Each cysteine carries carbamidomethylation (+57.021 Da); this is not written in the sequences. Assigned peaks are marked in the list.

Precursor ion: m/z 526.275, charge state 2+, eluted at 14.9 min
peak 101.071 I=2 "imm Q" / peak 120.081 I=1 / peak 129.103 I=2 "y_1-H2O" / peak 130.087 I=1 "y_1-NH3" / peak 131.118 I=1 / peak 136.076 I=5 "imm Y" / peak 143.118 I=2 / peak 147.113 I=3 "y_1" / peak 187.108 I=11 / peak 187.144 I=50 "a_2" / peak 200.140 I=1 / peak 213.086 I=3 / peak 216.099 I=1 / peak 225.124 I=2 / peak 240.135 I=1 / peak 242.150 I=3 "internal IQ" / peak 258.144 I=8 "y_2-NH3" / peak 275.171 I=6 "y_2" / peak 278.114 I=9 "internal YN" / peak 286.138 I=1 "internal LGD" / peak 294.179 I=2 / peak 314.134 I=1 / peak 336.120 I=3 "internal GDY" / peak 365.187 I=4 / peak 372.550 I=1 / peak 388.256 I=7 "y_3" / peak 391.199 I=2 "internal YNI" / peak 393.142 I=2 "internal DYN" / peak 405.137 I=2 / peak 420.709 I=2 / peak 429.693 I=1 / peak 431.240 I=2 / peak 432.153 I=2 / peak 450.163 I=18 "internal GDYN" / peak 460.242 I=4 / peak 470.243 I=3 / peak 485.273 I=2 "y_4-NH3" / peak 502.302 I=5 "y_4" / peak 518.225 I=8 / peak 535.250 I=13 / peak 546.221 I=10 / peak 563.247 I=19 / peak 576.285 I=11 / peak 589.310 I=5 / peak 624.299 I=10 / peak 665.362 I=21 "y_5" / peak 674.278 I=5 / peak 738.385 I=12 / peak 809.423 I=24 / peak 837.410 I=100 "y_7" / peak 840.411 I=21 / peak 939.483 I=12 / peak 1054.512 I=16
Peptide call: TLGDYNIQK
Confidence: 0.99
Modifications: none
Calculated mass: 1050.5346 Da
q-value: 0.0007
From protein: Ubiquitin-like domain-containing protein (PPAR00522_LOCUS5464, A0A7S0UQE0)
Residues: 55-63
Order not shown by the fragments: T1-L2, G3-D4

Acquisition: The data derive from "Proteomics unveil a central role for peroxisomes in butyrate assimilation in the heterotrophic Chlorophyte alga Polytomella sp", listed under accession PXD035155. The material is from Polytomella sp. SAG 198.80. Experimental condition: strain: SAG 198.80; material: cells; medium: HAP medium with acetate (1 gC/L); time: exponential growth phase. Proteolysis was carried out with trypsin. The measurements were made on Q Exactive HF.